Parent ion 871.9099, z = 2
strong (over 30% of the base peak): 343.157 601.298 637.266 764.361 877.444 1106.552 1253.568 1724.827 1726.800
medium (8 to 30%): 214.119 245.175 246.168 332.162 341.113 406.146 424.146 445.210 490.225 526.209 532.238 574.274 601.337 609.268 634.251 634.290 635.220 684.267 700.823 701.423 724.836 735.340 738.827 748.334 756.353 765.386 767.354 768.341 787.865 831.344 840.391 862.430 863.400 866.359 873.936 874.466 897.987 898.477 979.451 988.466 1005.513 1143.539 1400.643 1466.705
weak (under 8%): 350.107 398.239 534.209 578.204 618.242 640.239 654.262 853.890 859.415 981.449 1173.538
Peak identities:
y5: 601.30
y6: 764.36
y7: 877.44
y8: 1005.51
y9: 1106.55
y10: 1253.57
y11: 1400.64
y11++: 700.82
b2: 214.12
b3: 343.16
b4: 490.23
b5: 637.27
b7: 866.36
b8: 979.45
y7-H2O: 859.42
y8-NH3: 988.47
y12-H2O++: 756.35
a5: 609.27
precursor-NH3++: 863.40
What it could be:
- NVEFM[Oxidation]TQIYNDQPK (near certain)
PTMs: oxidation on M5 | Elemental formula: C76H115N19O26S | Calculated mass: 1741.7981 Da | Precursor error: +4.1 ppm | Termini: one end was not made by the enzyme | Residues whose order the peaks leave open: N1-V2, N10-K14

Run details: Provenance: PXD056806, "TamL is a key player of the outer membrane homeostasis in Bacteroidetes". The biological source of the sample is Flavobacterium johnsoniae. Conditions of this sample: medium: CYE medium. enzyme=trypsin. The instrument in this experiment was timsTOF Pro.